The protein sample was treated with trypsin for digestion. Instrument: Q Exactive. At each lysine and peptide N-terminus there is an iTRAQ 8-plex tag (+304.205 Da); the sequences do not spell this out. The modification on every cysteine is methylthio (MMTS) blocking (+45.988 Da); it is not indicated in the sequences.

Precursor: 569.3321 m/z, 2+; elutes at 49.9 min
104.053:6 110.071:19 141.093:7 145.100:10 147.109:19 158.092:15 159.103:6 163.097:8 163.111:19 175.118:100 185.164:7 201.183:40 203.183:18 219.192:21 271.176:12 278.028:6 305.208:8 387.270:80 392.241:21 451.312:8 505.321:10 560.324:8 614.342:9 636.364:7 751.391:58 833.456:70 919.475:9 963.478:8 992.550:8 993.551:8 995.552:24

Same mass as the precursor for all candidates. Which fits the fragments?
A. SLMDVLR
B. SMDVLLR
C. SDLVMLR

Choose A, SLMDVLR.

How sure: 85%
Ions assigned:
- 175.118: y1 +R
- 387.270: y3 +VL
- 392.241: b1 +S
- 505.321: b2 +L
- 636.364: b3 +M
- 751.391: b4 +D
- 158.092: y1-NH3
- 271.176: y2-NH3
- 560.324: parent-H2O²⁺
- 104.053: imm. M
- 305.208: cleaved tag